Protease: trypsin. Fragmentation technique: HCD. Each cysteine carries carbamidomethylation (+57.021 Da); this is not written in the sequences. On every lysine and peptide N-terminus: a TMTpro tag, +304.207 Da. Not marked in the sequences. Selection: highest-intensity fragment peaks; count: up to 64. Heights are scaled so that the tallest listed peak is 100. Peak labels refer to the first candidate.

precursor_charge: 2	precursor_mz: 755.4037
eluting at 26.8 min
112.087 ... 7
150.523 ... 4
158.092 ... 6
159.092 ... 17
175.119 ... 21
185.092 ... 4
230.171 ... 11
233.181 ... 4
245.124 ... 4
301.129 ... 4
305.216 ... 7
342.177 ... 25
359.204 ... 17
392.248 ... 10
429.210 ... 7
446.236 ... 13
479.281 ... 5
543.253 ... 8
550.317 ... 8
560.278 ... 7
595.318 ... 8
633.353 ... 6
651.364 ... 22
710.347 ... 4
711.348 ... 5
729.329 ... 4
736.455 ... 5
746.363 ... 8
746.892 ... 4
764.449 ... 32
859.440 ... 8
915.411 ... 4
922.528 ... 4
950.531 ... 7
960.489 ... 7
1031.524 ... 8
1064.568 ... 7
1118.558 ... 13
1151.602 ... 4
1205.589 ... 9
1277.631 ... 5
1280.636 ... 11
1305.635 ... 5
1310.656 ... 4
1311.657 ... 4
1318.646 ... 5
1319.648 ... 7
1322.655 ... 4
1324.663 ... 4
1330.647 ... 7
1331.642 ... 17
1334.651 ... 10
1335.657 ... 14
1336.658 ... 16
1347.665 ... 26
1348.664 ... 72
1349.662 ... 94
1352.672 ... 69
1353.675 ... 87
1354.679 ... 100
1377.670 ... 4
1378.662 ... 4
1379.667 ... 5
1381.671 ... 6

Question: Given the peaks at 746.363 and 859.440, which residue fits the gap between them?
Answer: The two peaks differ by 113.077; this matches leucine or isoleucine (L/I), residue mass 113.084.

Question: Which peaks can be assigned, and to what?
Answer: 764.449: b5; 342.177: y3-17; 651.364: b4; 175.119: y1; 359.204: y3; 159.092: immonium W; 446.236: y4; 1118.558: y10; 392.248: b1; 543.253: y5-17; 859.440: y7; 550.317: b3; 746.363: y6; 1031.524: y9; 560.278: y5; 1064.568: b7; 305.216: intact tag; 429.210: y4-17; 960.489: y8; 950.531: b6; 112.087: immonium R-17; 633.353: b4-18; 158.092: y1-17; 736.455: a5; 479.281: b2; 729.329: y6-17; 746.892: precursor-17^2+; 1151.602: b8; 245.124: y2-17; 922.528: a6

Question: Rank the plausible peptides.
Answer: SSATLWNSPSR (prob. 99%)

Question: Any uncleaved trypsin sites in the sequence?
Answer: It has none.